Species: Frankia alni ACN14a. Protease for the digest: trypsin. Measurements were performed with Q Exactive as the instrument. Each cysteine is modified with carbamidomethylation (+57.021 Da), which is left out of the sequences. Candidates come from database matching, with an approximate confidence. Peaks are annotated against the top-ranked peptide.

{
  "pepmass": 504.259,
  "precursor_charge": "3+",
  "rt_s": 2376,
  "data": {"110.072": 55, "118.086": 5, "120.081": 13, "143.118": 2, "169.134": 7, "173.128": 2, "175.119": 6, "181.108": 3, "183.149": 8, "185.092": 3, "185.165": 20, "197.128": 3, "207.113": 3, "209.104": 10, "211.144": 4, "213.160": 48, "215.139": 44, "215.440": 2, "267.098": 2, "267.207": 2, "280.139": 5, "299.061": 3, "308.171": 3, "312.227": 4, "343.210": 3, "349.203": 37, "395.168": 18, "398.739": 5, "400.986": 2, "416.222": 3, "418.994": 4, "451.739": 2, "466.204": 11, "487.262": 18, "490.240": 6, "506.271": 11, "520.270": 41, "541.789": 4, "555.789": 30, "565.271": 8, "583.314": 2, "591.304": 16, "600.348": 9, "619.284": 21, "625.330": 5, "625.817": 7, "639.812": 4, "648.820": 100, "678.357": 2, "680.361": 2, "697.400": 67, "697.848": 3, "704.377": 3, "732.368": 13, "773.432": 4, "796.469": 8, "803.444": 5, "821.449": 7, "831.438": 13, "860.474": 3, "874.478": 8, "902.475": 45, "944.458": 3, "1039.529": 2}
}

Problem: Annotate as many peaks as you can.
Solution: [(118.086, "y1"), (215.139, "y2"), (490.240, "b4"), (619.284, "b5"), (732.368, "b6"), (831.438, "b7"), (416.222, "b7^2+"), (902.475, "b8"), (451.739, "b8^2+"), (1039.529, "b9"), (520.270, "b9^2+"), (555.789, "b10^2+"), (591.304, "b11^2+"), (648.820, "b12^2+"), (197.128, "y2-18"), (874.478, "y9-18"), (639.812, "b12-18^2+"), (704.377, "a6"), (803.444, "a7"), (181.108, "int(AH-28)"), (185.165, "int(IV-28)"), (209.104, "int(AH)"), (213.160, "int(IV)"), (280.139, "int(AHA)"), (308.171, "int(VAH)"), (395.168, "int(HAAD)"), (110.072, "immonium H"), (120.081, "immonium F")]

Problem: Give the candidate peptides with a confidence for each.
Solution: RFGEEIVAHAADPV (almost certain)

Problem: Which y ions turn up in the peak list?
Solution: y1 and y2.

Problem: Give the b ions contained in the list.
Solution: b4, b5, b6, b7, b8, b9, b10, b11 and b12.